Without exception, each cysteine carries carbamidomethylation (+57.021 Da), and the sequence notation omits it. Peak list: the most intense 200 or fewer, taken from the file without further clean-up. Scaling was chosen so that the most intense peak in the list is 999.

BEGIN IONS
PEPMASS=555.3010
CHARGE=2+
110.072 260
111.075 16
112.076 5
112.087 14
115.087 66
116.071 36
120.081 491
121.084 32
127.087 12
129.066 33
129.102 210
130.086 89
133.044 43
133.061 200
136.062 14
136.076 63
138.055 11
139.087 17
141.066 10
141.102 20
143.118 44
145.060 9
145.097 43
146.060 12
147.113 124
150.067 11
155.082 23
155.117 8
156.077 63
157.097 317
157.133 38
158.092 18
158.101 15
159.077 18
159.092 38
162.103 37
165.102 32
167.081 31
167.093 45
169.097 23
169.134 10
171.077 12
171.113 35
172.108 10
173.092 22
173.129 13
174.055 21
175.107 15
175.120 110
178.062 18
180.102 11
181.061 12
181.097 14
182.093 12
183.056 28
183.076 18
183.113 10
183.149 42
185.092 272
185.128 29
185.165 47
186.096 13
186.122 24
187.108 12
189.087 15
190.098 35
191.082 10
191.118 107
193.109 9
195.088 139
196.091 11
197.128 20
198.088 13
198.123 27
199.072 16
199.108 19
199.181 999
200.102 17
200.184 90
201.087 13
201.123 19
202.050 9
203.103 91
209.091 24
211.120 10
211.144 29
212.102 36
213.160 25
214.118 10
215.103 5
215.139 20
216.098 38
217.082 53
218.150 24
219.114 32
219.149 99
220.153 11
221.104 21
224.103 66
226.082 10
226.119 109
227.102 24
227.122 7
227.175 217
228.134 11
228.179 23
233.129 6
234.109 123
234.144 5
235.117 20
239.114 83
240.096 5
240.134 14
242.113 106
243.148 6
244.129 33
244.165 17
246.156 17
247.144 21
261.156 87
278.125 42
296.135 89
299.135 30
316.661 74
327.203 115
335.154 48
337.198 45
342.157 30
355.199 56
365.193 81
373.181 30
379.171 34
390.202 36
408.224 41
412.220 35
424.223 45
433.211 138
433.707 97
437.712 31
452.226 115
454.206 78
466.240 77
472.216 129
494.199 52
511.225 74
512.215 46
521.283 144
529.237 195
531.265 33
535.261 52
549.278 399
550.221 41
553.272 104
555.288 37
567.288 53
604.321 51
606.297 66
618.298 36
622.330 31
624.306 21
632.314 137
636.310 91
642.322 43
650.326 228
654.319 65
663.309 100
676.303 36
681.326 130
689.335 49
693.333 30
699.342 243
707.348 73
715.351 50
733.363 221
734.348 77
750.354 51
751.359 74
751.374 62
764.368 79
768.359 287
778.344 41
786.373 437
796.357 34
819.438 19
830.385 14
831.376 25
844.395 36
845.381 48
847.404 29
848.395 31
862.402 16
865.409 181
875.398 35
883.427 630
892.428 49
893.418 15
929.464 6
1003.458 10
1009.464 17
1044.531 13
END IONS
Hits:
- ILPSGIGHTTN (confidence 0.99)
Error: -0.2 ppm
Share of listed intensity explained: 52%
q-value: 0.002
Specificity: one end was not made by the enzyme
Fragment annotation: y1 (133.061); y2 (234.109); y3 (335.154); y4 (472.216); y5 (529.237); y6 (642.322); y7 (699.342); y8 (786.373); y9 (883.427); b2 (227.175); y2-H2O (216.098); y2-NH3 (217.082); y4-H2O (454.206); y5-H2O (511.225); y5-NH3 (512.215); y6-H2O (624.306); y7-H2O (681.326); y8-H2O (768.359); y9-H2O (865.409); y9-H2O 2+ (433.211); y9-NH3 2+ (433.707); a2 (199.181); int. GI-CO (143.118); int. SG (145.060); int. PS-CO (157.097); int. PS-H2O (167.081); int. GH-CO (167.093); int. GI (171.113); int. TT-CO (175.107); int. LP-CO (183.149); int. PS (185.092); int. GH (195.088); int. TT (203.103); int. HT-CO (211.120); int. LP (211.144); int. HT-H2O (221.104); int. PSG-H2O (224.103); int. GIG (228.134); int. HT (239.114); int. PSG (242.113); int. GHT-H2O (278.125); int. GHT (296.135); int. LPSG (355.199); int. GIGH (365.193); int. PSGIG (412.220); int. PSGIGH (549.278); imm. H (110.072); imm. H 13C (111.075); int. PS-CO 13C (158.101); int. PS 13C (186.096); int. GH 13C (196.091); a2 13C (200.184); b2 13C (228.179)

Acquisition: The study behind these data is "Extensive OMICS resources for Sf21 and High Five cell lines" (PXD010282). Species in the dataset: Spodoptera frugiperda and Trichoplusia ni. Sample conditions: strain: Sf21; material: cells; extract: tryptic peptides, high pH reversed-phase prefractionated; method: MaxQuant Andromeda peak list, HCD FTMS. Digestion was done with trypsin. Where isotope peaks gave a fragment's charge, it was converted to its singly charged m/z.